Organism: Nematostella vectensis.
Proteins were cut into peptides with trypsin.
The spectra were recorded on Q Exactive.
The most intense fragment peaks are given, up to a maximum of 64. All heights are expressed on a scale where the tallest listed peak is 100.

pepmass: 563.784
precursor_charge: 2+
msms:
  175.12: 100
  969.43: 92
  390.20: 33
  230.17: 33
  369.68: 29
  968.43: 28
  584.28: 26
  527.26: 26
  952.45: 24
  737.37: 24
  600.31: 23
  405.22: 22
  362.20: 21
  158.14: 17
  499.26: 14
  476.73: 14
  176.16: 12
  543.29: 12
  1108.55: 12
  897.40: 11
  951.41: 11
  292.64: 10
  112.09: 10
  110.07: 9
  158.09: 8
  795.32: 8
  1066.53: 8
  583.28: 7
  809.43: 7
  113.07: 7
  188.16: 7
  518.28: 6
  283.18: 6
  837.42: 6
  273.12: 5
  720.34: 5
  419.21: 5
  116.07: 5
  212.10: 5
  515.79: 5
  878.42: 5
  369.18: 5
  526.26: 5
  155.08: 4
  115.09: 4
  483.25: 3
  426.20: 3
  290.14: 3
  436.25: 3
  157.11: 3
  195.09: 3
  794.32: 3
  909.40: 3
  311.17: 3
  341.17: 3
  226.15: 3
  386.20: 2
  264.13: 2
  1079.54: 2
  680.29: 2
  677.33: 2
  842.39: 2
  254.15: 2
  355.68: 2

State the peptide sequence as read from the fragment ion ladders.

Precursor: m/z 563.784; charge: 2+; neutral mass: 1125.553 Da.

Take water plus a proton (19.018) as the start and read the y series from the C-terminus:
y1 175.12: +156.10 = R
y2 290.14: +115.02 = D
y(n) 543.29: +253.15 = a gap that may be P + R (this step gives no order)
y(n) 600.31: +57.02 = G
y(n) 737.37: +137.06 = H
What is left from the last y ion to MH+: 389.19 = C(+57.02) with the terminal +229.16

Here is the b series, read from the N-terminus and starting from a proton (1.007):
b1 390.20: +389.19 = C(+57.02) with the terminal +229.16
b2 527.26: +137.06 = H
b3 584.28: +57.02 = G
b(n) 837.42: +253.14 = a gap that may be P + R (this step gives no order)
b(n) 952.45: +115.03 = D
From the last b ion up to MH+ less water: 156.10 = R

Partial sequence: (+229.16)-C(+57.02)HG[253.14]DR.

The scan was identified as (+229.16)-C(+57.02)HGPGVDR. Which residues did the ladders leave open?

253.14 = PGV (calculated 253.143)
The peptide's calculated mass is 1125.555 Da.

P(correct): 0.99
Ion assignments: H immonium = 110.07, R-NH3 immonium = 112.09, int(GP) = 155.08, y1-H2O+ = 157.11, y1-NH3+ = 158.09, y1+ = 175.12, int(HG) = 195.09, int(GPG) = 212.10, intact tag = 230.17, int(PGV) = 254.15, y2-NH3+ = 273.12, y2+ = 290.14, int(GPGV) = 311.17, b4++ = 341.17, a1+ = 362.20, int(PGVD) = 369.18, b5++ = 369.68, b1+ = 390.20, b6++ = 419.21, b7++ = 476.73, a2+ = 499.26, y5-NH3+ = 526.26, b2+ = 527.26, y5+ = 543.29, y6-NH3+ = 583.28, b3+ = 584.28, y6+ = 600.31, b5-H2O+ = 720.34, y7+ = 737.37, a6+ = 809.43, b6+ = 837.42, b7+ = 952.45